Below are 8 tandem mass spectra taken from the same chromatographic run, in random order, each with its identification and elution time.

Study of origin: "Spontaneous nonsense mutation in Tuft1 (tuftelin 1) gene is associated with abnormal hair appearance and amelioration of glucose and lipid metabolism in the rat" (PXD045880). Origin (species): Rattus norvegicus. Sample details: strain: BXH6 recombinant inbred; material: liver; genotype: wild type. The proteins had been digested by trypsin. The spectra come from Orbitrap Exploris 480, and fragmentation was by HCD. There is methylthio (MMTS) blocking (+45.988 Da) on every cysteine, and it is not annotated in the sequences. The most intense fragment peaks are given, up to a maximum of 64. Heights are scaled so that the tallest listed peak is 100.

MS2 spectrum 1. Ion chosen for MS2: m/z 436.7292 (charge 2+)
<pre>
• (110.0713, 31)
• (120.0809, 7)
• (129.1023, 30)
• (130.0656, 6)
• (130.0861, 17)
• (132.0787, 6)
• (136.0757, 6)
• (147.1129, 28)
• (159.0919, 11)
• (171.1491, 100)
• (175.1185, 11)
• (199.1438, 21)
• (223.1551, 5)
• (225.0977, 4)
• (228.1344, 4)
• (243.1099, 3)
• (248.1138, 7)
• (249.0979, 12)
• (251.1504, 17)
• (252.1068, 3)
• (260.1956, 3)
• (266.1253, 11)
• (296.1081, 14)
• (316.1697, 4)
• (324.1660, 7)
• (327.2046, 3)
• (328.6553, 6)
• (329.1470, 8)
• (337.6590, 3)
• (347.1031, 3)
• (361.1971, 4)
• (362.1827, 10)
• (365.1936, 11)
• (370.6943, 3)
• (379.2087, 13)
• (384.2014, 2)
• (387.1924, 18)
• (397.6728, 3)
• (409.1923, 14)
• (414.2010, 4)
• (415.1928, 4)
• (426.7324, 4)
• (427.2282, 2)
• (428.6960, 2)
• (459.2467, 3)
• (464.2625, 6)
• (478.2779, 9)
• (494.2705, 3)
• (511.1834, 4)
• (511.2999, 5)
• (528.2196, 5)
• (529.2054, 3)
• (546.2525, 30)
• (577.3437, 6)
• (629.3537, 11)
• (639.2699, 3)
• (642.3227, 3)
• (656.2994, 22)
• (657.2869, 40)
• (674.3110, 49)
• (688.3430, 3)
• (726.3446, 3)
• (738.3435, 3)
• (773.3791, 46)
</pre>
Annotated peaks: 171.15: a(2), 674.31: y(5), 773.38: y(6), 657.29: y(5)-17, 110.07: H immonium, 546.25: y(4), 129.10: y(1)-18, 147.11: y(1), 199.14: b(2), 387.19: y(6)^2+, 251.15: int HL, 130.09: y(1)-17, 296.11: y(2), 409.19: y(3), 379.21: int QHL, 365.19: int VQH, 266.13: int QH, 478.28: int VQHL, 329.15: y(5)-17^2+, 577.34: b(5), 464.26: b(4), 223.16: int HL-28, 228.13: int VQ, 726.34: b(6), 337.66: y(5)^2+, 327.20: b(3)
Rank 1: VVQHLCK
Probability: 99%
Recorded at 24.9 min

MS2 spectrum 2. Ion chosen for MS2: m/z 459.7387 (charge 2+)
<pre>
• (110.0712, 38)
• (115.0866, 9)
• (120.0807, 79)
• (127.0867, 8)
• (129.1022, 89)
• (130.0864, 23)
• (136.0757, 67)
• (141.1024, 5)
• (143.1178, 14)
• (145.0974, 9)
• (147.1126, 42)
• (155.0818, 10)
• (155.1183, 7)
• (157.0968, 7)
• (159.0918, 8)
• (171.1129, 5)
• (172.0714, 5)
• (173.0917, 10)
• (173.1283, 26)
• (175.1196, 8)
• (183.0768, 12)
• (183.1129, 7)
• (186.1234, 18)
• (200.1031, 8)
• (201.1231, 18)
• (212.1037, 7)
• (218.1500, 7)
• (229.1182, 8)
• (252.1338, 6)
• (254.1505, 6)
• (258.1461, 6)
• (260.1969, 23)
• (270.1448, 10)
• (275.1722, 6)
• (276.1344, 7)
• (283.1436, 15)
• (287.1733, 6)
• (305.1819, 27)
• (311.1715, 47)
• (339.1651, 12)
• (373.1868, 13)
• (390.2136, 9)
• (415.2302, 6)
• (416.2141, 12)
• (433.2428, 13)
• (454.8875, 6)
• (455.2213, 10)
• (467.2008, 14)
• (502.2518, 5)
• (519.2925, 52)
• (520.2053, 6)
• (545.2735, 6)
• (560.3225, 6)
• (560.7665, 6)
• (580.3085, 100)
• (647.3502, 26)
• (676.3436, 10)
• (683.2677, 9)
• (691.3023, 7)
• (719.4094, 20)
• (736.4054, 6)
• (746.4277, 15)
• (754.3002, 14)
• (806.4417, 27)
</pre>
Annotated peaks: 580.31: y(5), 129.10: y(1)-18, 120.08: F immonium, 311.17: a(4), 147.11: y(1), 305.18: y(3), 130.09: y(1)-17, 201.12: y(2)-17, 433.24: y(4), 183.08: b(2), 416.21: y(4)-17, 339.17: b(4), 155.08: a(2), 218.15: y(2), 212.10: a(3), 736.41: y(7), 287.17: y(3)-18, 415.23: y(4)-18
Rank 1: [Gln->pyro-Glu]-QAGVFQSAK
Probability: 99%
Recorded at 53.6 min

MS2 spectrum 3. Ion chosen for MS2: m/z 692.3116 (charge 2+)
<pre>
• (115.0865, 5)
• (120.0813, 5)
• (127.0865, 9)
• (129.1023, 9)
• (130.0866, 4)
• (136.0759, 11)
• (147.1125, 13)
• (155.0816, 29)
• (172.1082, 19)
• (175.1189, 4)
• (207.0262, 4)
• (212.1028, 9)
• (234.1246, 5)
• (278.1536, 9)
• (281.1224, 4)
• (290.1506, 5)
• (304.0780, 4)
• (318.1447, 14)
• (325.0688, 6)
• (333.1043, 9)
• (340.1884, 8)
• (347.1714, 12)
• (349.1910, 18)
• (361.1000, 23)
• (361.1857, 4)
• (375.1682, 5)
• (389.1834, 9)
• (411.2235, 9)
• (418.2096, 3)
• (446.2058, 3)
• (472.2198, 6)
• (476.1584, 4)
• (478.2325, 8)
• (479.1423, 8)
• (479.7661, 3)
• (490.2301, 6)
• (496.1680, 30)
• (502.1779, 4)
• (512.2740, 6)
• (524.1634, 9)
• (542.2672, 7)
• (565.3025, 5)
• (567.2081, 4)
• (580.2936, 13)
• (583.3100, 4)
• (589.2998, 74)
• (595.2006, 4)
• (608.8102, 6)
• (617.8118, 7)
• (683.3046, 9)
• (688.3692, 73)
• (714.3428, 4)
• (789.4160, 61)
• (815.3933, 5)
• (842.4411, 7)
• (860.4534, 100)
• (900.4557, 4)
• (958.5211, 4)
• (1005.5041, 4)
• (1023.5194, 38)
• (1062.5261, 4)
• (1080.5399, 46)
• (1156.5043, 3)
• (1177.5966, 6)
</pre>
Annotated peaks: 860.45: y(8), 589.30: y(11)^2+, 688.37: y(6), 789.42: y(7), 1080.54: y(10), 1023.52: y(9), 496.17: a(5), 155.08: int GP, 361.10: b(4), 349.19: y(3), 318.14: int PGY, 147.11: y(1), 580.29: y(11)-18^2+, 136.08: Y immonium, 389.18: int PGYA, 411.22: int PLEA, 278.15: y(2), 333.10: a(4), 212.10: int GPG, 683.30: prec-18^2+, 129.10: y(1)-18, 524.16: b(5), 127.09: int GP-28, 340.19: int PLE, 478.23: y(4), 617.81: y(12)^2+, 842.44: y(8)-18, 542.27: int PLEAM, 1177.60: y(11), 608.81: y(12)-18^2+, 490.23: int PGYAT, 375.17: int GPGY, 595.20: b(6), 567.21: a(6), 304.08: b(3), 207.03: b(2), 130.09: y(1)-17, 1005.50: y(9)-18, 1062.53: y(10)-18
Rank 1: CGPGYATPLEAMK
Probability: 99%
Recorded at 72.0 min

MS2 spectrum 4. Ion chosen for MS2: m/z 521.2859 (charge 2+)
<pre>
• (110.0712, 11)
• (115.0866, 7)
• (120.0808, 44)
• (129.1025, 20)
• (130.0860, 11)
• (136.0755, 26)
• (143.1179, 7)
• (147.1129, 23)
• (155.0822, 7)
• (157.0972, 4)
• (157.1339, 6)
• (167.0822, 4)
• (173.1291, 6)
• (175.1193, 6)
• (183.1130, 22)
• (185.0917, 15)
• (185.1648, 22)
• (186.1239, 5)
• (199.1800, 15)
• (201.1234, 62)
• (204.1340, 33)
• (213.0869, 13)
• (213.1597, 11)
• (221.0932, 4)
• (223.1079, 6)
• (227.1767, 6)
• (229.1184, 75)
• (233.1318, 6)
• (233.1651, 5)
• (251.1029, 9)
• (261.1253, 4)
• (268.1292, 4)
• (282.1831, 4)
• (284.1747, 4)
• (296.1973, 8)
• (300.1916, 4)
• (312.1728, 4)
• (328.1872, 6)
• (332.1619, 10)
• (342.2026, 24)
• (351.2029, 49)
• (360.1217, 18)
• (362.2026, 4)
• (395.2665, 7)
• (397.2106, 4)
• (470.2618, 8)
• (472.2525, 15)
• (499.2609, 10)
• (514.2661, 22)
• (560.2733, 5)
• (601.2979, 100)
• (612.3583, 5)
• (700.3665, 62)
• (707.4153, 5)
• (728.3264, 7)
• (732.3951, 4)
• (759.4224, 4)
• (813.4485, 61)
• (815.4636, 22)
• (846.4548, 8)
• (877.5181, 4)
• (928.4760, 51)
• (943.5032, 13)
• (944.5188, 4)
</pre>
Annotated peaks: 601.30: y(5), 229.12: b(2), 201.12: a(2), 700.37: y(6), 813.45: y(7), 928.48: y(8), 351.20: y(3), 120.08: F immonium, 204.13: y(2), 136.08: Y immonium, 342.20: b(3), 147.11: y(1), 185.16: int LV-28, 514.27: y(4), 129.10: y(1)-18, 130.09: y(1)-17, 213.16: int LV, 251.10: int SY, 328.19: int DLV, 223.11: int SY-28, 186.12: y(2)-18, 300.19: int LVS, 282.18: int LVS-18
Rank 1: LDLVSYFGK
Probability: 99%
Recorded at 90.7 min

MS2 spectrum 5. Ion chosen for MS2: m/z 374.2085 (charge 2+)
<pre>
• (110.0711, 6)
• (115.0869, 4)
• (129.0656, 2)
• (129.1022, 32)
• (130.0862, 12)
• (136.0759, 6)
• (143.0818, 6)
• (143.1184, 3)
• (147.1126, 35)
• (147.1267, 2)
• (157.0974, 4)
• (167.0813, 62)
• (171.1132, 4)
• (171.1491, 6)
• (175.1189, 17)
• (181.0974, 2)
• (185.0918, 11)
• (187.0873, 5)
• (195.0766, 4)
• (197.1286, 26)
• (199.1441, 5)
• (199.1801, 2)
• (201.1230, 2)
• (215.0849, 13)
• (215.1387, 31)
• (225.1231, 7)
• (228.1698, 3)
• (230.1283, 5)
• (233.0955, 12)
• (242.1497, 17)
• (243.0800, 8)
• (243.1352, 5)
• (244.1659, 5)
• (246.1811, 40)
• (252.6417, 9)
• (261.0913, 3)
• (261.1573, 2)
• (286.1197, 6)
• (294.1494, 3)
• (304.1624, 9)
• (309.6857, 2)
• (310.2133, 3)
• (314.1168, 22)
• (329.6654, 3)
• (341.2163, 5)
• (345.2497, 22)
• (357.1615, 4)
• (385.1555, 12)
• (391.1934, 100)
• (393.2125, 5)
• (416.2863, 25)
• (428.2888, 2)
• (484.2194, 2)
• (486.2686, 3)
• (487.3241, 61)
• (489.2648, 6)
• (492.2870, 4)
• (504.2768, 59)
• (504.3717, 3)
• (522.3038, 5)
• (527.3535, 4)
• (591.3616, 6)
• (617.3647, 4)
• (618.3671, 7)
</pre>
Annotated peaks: 487.32: y(5), 246.18: y(2), 147.11: y(1), 129.10: y(1)-18, 416.29: y(4), 314.12: b(3)-18, 345.25: y(3), 242.15: int AAV, 385.16: b(4)-18, 130.09: y(1)-17, 233.10: a(2), 243.08: b(2)-18, 618.37: y(6), 341.22: int AAVV, 244.17: y(5)^2+, 228.17: y(2)-18, 261.09: b(2), 309.69: y(6)^2+, 484.22: b(5)-18
Rank 1: EMAAVVK
Probability: 99%
Recorded at 27.9 min

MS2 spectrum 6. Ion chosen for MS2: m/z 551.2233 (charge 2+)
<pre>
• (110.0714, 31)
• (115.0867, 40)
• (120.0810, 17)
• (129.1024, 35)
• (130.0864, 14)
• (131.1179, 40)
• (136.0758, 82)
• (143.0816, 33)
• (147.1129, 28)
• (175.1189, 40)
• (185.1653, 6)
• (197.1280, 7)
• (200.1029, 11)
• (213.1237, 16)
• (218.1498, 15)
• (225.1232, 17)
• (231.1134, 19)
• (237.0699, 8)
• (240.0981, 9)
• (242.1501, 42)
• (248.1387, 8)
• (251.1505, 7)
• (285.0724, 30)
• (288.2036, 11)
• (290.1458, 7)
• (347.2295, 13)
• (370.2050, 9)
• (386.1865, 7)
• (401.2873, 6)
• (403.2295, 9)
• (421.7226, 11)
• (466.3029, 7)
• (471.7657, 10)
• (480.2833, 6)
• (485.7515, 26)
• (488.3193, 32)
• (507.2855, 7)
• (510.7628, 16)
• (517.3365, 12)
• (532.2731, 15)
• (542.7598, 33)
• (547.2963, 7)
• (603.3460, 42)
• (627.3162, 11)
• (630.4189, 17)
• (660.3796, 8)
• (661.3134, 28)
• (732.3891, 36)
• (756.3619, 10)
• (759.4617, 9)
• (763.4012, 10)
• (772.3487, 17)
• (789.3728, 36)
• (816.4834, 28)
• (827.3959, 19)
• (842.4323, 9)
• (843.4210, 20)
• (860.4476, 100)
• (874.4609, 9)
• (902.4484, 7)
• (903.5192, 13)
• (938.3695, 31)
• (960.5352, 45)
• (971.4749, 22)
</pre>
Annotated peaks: 136.08: Y immonium, 175.12: y(1), 789.37: y(6), 938.37: y(7), 285.07: a(2), 661.31: y(5), 772.35: y(6)-17, 532.27: y(4), 403.23: y(3), 290.15: y(2), 386.19: y(6)-18^2+
Rank 1: YCQEELDR
Probability: 99%
Probable co-eluting peptide: AAGSGELAVTVK, 2+, precursor 551.81. Ions: 143.08: b(2), 147.11: y(1), 200.10: b(3), 347.23: y(3), 517.34: y(5), 630.42: y(6), 759.46: y(7), 816.48: y(8), 903.52: y(9), 960.54: y(10)
Recorded at 40.6 min

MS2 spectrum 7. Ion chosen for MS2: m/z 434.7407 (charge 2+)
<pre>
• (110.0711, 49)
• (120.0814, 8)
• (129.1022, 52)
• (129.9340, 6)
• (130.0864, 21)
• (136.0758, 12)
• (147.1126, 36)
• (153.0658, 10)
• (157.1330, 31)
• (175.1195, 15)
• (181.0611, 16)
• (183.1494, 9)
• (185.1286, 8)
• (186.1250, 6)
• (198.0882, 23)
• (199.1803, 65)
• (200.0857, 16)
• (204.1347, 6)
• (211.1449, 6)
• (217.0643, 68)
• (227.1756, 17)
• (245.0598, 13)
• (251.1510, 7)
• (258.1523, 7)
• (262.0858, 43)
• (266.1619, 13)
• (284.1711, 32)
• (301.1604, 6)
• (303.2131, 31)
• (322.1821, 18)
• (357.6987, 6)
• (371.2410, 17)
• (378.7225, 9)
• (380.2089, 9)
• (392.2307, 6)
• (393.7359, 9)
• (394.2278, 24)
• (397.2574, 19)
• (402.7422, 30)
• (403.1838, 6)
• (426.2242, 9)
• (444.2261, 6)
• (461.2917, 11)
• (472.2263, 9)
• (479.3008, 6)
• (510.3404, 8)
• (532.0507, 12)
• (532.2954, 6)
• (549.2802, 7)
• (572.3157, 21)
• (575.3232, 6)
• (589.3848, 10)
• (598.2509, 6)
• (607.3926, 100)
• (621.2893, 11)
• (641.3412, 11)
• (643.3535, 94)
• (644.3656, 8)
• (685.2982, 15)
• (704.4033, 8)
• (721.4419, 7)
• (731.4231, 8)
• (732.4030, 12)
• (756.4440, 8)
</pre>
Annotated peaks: 607.39: y(5), 129.10: y(1)-18, 110.07: H immonium, 262.09: b(2), 147.11: y(1), 284.17: y(2), 402.74: prec-64^2+, 198.09: b(2)-64, 130.09: y(1)-17, 397.26: y(3), 245.06: b(2)-17, 266.16: y(2)-18, 472.23: b(4), 426.22: prec-17^2+, 510.34: y(4), 704.40: y(6)-17, 721.44: y(6), 444.23: a(4)
Rank 1: M[Oxidation]NPIIHK
Probability: 99%
Recorded at 20.8 min

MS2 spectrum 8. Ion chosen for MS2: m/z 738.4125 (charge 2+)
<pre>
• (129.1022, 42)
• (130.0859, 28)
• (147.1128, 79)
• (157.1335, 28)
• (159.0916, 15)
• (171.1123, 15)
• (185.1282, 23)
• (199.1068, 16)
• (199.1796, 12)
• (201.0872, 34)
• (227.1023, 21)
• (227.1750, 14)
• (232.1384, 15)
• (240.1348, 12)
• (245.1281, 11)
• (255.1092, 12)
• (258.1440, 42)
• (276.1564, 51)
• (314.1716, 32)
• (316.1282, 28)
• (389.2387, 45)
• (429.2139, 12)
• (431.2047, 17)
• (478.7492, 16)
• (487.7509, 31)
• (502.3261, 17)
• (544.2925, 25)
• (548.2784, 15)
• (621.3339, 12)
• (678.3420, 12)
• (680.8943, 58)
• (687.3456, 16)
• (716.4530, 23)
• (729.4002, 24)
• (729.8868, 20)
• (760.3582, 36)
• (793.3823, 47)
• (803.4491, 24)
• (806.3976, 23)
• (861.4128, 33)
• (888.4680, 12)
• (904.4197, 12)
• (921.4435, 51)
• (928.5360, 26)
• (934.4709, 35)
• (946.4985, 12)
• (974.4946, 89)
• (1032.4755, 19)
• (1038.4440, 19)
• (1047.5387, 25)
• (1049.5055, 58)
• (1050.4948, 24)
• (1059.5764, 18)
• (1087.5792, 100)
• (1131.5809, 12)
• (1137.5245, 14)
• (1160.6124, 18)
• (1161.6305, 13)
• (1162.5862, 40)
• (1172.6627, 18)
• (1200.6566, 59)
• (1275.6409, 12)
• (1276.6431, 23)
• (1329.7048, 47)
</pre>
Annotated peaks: 1087.58: b(9), 974.49: b(8), 147.11: y(1), 1200.66: b(10), 680.89: y(11)^2+, 276.16: y(2), 1329.70: b(11), 389.24: y(3), 258.14: y(2)-18, 129.10: y(1)-18, 760.36: b(6), 861.41: b(7), 487.75: b(8)^2+, 130.09: y(1)-17, 928.54: y(8), 544.29: b(9)^2+, 729.40: prec-18^2+, 716.45: y(6), 729.89: prec-17^2+, 1172.66: a(10), 1059.58: a(9), 431.20: b(7)^2+, 502.33: y(4), 478.75: b(8)-18^2+, 548.28: b(4), 227.18: int LL, 946.50: a(8), 199.18: int LL-28, 255.11: b(2)-17
Rank 1: DRYLPDTLLLEK
Probability: 99%
Probable co-eluting peptide: WELLQQVDTSTR, 2+, precursor 738.38. Ions: 316.13: b(2), 429.21: b(3), 678.34: y(6), 806.40: y(7), 1047.54: y(9)
Recorded at 80.6 min